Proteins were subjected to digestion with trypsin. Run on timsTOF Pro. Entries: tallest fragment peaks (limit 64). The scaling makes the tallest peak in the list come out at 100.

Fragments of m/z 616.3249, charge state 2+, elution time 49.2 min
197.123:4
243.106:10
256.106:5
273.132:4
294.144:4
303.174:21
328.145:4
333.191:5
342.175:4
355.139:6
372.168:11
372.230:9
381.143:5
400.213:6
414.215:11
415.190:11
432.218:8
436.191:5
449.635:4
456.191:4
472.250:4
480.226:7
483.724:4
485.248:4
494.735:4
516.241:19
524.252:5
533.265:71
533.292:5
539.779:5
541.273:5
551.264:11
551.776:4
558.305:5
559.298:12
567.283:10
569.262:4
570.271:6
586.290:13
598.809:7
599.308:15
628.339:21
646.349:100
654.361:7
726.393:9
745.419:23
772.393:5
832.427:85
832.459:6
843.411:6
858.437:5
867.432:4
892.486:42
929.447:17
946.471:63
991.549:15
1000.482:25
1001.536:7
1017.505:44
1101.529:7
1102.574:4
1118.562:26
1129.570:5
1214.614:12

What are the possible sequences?
LTANWLTEQR
Assignment confidence: 99%

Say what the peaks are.
303.17 [y2], 432.22 [y3], 533.27 [y4], 646.35 [y5], 832.43 [y6], 946.47 [y7], 1017.51 [y8], 1118.56 [y9], 400.21 [b4], 586.29 [b5], 415.19 [y3-NH3], 516.24 [y4-NH3], 628.34 [y5-H2O], 929.45 [y7-NH3], 1000.48 [y8-NH3], 1101.53 [y9-NH3], 551.26 [y9-NH3 2+], 569.26 [b5-NH3], 372.17 [internal ANW], 485.25 [internal ANWL]

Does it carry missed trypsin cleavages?
None were missed.

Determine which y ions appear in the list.
y2, y3, y4, y5, y6, y7, y8 and y9.